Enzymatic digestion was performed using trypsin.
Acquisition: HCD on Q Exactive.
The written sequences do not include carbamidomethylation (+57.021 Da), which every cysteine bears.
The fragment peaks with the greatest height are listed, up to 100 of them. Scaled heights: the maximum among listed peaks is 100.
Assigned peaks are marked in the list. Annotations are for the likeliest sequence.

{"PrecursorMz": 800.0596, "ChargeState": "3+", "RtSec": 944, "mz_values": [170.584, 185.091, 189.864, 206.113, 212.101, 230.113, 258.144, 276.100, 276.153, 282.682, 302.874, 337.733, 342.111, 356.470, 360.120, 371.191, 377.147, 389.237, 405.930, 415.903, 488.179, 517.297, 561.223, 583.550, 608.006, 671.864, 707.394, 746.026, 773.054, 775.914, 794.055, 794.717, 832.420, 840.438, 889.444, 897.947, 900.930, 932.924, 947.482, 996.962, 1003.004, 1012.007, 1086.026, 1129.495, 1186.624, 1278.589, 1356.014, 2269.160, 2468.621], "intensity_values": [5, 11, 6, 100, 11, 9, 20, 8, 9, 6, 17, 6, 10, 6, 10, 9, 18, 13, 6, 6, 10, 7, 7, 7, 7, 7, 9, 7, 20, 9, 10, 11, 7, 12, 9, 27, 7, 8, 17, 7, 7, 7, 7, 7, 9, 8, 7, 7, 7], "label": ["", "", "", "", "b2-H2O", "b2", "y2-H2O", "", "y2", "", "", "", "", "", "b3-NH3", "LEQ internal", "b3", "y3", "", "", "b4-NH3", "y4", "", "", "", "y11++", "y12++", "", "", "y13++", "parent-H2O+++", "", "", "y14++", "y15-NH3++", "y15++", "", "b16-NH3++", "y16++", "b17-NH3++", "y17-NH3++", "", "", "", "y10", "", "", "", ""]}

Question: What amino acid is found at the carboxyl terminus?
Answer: Residue: lysine (K).

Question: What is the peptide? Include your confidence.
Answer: QTM(ox)QVDEHARPQTTLEQLQ(deam)K [secure]

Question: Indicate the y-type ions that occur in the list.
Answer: y2, y3, y4, y10, y11, y12, y13, y14, y15 and y16.

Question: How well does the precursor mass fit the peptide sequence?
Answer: The mass error is -1.0 ppm, as the calculated m/z is 800.0604.

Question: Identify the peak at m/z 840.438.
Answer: Identity of m/z 840.438: y14++ - the last 14 residues (EHARPQTTLEQLQK), charge 2+.

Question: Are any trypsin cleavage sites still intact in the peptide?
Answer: No missed sites.